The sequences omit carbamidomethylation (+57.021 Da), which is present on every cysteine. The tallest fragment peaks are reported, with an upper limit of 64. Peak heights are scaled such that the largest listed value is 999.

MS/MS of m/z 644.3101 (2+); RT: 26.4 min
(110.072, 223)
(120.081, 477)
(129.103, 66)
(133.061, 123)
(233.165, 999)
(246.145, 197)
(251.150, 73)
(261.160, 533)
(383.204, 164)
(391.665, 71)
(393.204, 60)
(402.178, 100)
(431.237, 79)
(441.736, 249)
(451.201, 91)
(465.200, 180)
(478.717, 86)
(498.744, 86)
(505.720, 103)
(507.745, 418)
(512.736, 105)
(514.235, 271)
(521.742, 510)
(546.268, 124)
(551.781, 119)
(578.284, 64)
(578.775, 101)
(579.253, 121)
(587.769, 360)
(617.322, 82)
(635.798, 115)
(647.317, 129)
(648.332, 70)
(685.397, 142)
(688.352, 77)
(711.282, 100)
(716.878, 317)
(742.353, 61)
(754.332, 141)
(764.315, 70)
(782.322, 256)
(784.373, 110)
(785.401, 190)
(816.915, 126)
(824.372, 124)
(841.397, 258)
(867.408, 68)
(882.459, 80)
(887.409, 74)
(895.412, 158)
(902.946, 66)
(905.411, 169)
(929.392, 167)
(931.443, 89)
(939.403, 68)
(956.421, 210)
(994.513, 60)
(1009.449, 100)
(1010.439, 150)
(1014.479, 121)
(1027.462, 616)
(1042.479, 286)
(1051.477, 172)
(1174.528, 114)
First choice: IFAN[Deamidated]GHTYHIN, secure, 99%
Modifications: deamidation on N4
Elemental formula: C59H82N16O17
Precursor mass error: +1.0 ppm
Intensity explained: 65%
Bond coverage: 10 of 10
Source protein: Serine/threonine-protein phosphatase 2A 55 kDa regulatory subunit B gamma isoform (PPP2R2C, Q9Y2T4)
Order not fixed by the main ion series: none
What each peak is: 233.165 a_2 | 1027.462 y_9 | 261.160 b_2 | 521.742 b_9^2 | 120.081 immonium F | 587.769 y_10^2 | 1042.479 b_9 | 514.235 y_9^2 | 841.397 y_7 | 110.072 immonium H | 956.421 y_8 | 246.145 y_2 | 905.411 b_8 | 383.204 y_3 | 1010.439 y_9-NH3 | 647.317 y_5 | 546.268 y_4 | 824.372 y_7-NH3 | 133.061 y_1 | 1014.479 a_9 | 579.253 y_10-NH3^2 | 635.798 p-NH3^2 | 1174.528 y_10 | 784.373 y_6 | 512.736 b_9-H2O^2 | 505.720 y_9-NH3^2 | 402.178 int(HTY) | 1009.449 y_9-H2O | 478.717 y_8^2 | 887.409 b_8-H2O | 251.150 int(HI) | 939.403 y_8-NH3 | 578.284 b_10^2 | 742.353 b_7

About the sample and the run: The sample was obtained from Homo sapiens. Fragmentation used: HCD.